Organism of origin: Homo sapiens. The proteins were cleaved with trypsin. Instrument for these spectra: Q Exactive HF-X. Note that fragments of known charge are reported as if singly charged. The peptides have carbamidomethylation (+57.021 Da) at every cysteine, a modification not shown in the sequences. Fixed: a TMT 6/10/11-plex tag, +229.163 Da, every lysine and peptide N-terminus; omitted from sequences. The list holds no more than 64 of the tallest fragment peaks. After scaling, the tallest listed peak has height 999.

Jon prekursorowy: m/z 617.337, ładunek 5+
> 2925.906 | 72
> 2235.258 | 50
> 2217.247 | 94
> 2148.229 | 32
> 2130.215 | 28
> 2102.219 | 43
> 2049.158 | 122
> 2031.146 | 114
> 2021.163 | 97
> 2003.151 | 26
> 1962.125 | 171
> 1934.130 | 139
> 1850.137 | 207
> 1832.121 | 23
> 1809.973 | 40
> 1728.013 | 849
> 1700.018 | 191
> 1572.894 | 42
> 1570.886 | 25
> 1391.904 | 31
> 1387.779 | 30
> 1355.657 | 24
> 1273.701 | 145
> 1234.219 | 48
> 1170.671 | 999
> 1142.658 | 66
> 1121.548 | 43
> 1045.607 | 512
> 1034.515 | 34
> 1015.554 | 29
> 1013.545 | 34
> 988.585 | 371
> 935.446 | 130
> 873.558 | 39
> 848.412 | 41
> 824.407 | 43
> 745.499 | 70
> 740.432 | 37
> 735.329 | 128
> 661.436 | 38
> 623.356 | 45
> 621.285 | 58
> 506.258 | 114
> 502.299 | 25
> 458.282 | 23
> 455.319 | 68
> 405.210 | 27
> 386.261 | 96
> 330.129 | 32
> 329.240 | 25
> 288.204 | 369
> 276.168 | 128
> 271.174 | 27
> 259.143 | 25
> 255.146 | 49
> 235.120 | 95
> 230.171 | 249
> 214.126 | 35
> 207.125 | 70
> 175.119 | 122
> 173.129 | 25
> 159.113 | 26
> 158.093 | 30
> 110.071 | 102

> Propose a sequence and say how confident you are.
ASKQDGPMPKPHSVSLNDTETR (confidence 99%)

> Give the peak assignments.
y1 175.12, y2 276.17, y3 405.21, y4 506.26, y5 621.29, y6 735.33, y7 848.41, y8 935.45, y9 1034.52, y10 1121.55, y12 1355.66, y14 1809.97, b3 745.50, b4 873.56, b5 988.59, b6 1045.61, b7 1142.66, b8 1273.70, b10 1728.01, b12 1962.13, b13 2049.16, b14 2148.23, b15 2235.26, y1-17 158.09, y2-17 259.14, b13-18 2031.15, b14-18 2130.22, b15-18 2217.25, a10 1700.02, a12 1934.13, a13 2021.16, PH-28 internal 207.13, PH internal 235.12, PK internal 455.32, immonium H 110.07, intact tag 230.17

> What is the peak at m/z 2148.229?
It is b14 at m/z 2148.229: the first 14 residues (ASKQDGPMPKPHSV), charge 1+.